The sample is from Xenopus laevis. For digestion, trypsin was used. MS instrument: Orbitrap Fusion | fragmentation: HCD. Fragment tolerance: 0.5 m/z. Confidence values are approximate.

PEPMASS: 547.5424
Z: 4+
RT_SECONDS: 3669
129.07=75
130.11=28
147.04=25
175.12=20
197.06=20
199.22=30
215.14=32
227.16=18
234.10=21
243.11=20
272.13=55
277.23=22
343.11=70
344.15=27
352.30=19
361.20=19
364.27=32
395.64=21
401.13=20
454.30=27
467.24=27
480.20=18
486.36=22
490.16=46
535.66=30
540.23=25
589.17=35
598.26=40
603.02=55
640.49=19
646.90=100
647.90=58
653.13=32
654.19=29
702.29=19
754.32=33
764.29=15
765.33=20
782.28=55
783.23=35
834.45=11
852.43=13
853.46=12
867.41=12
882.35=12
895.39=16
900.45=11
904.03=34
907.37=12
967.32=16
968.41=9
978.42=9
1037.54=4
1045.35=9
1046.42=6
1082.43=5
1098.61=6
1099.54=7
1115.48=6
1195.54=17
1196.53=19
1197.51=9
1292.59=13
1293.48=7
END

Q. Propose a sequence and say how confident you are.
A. IEGRPGATLPPMDFSKLETK
Confidence in the match: near certain

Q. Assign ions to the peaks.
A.
ion	m/z
y1-18	129.07
y1	147.04
a2	215.14
b2	243.11
a3	272.13
b5(2+)	277.23
y4	490.16
y10(2+)	598.26
y11(2+)	646.90
y13(2+)	754.32
b8-18	764.29
b8-17	765.33
b8	782.28
b8 M+1	783.23
y7-18	834.45
y7	852.43
a9	867.41
b9	895.39
y8	967.32
y8 M+1	968.41
y19(2+)	1037.54
y9	1098.61
y10	1195.54
y11	1292.59
y11 M+1	1293.48

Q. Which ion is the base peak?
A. m/z 646.90 = y11(2+); the last 11 residues (PPMDFSKLETK), charge 2+.

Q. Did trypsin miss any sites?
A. After K16; 1 in total.